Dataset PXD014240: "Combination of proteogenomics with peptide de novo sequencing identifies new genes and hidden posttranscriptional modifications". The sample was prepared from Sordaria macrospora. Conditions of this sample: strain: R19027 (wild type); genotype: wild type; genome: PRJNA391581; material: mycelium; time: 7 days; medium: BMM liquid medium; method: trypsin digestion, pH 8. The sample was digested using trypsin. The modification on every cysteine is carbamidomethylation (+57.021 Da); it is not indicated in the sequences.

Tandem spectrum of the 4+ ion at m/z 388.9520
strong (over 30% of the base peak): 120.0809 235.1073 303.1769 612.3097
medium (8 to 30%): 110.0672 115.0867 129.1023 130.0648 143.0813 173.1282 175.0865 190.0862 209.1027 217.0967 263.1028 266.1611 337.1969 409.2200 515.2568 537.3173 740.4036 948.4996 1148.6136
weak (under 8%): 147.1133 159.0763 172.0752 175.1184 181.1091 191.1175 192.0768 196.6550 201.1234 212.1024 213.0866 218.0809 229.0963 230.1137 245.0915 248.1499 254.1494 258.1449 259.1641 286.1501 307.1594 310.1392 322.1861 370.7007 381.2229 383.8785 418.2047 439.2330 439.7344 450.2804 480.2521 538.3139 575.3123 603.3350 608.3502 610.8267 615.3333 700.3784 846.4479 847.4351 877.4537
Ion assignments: int(AA-CO) 115.0867, Imm-F 120.0809, int(AA) 143.0813, int(AS) 159.0763, int(SI-CO) 173.1282, y1 175.1184, int(AH-CO) 181.1091, int(SI) 201.1234, int(AH) 209.1027, int(AAS-H2O) 212.1024, int(PD) 213.0866, int(AAS) 230.1137, a2 235.1073, b2-H2O 245.0915, b2 263.1028, int(HK) 266.1611, y2-NH3 286.1501, y2 303.1769, int(PPD) 310.1392, int(IAH) 322.1861, int(AHK) 337.1969, int(SIAH) 409.2200, y3 418.2047, y7 2+ 439.2330, int(IAHK) 450.2804, y4 515.2568, y5 612.3097, y6 740.4036, y7 877.4537, y8 948.4996, y10 1148.6136
Top candidate: DFAASIAHKPPDQR [confident, 99%]
Modifications: none | Calculated monoisotopic mass: 1551.7794 Da | Precursor error: -0.3 ppm | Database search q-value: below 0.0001 | From protein: FYVE-type domain-containing protein (SMACR_07290, A0A8S8ZI45) | Position in protein: 447-460 | Observed mass: 1551.779 Da | Order not fixed by the main ion series: D1-F2, S5-I6